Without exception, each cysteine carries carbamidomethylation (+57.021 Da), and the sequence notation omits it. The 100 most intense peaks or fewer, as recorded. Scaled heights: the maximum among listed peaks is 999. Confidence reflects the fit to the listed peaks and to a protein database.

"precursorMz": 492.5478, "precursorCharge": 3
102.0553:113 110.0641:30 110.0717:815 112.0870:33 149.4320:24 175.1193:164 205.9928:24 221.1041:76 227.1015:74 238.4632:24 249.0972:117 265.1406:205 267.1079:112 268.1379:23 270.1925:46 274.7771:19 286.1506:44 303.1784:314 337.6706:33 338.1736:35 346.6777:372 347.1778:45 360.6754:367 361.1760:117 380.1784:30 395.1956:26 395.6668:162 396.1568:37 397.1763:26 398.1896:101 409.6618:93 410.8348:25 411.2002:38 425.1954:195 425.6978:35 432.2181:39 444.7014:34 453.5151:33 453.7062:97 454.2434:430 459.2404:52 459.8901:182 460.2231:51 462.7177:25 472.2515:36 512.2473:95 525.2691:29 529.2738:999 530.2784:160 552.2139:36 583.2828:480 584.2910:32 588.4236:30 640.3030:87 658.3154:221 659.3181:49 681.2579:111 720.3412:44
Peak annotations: 175.1193 y1+, 303.1784 y2+, 432.2181 y3+, 529.2738 y4+, 265.1406 y4++, 658.3154 y5+, 398.1896 y6++, 462.7177 y7++, 270.1925 b2+, 552.2139 b4+, 681.2579 b5+, 409.6618 b6++, 286.1506 y2-NH3+, 512.2473 y4-NH3+, 640.3030 y5-H2O+, 453.7062 y7-H2O++, 454.2434 b4-H3PO4+, 583.2828 b5-H3PO4+, 720.3412 b6-H3PO4+, 360.6754 b6-H3PO4++, 425.1954 b7-H3PO4++, 459.8901 precursor-H3PO4+++, 227.1015 EP internal, 249.0972 EH-H2O internal, 267.1079 EH internal, 102.0553 Imm-E, 110.0717 Imm-H, 112.0870 Imm-R-NH3, 361.1760 b6-H3PO4++ isotope, 425.6978 b7-H3PO4++ isotope, 460.2231 precursor-H3PO4+++ isotope, 530.2784 y4+ isotope, 584.2910 b5-H3PO4+ isotope, 659.3181 y5+ isotope
Rank 1: RLS[Phospho]DEHEPEQR [very strong]
Modifications: phosphorylation on S3
Formula: C56H91N20O25P
Calculated mass: 1474.6202 Da
Mass error: +0.9 ppm
Explained intensity: 83%
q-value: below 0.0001
Protein: Lariat debranching enzyme (DBR1, Q9UK59)
Location: 512-522
Precursor neutral mass: 1474.622 Da

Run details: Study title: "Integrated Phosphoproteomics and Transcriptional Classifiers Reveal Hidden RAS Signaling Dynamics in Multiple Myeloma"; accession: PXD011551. Origin (species): Homo sapiens. Sample details: health: multiple myeloma; strain: MM.1S; extract: phosphopeptide enrichment (Fe3+-IMAC). Proteins were digested with trypsin. Measured on Q Exactive Plus (HCD).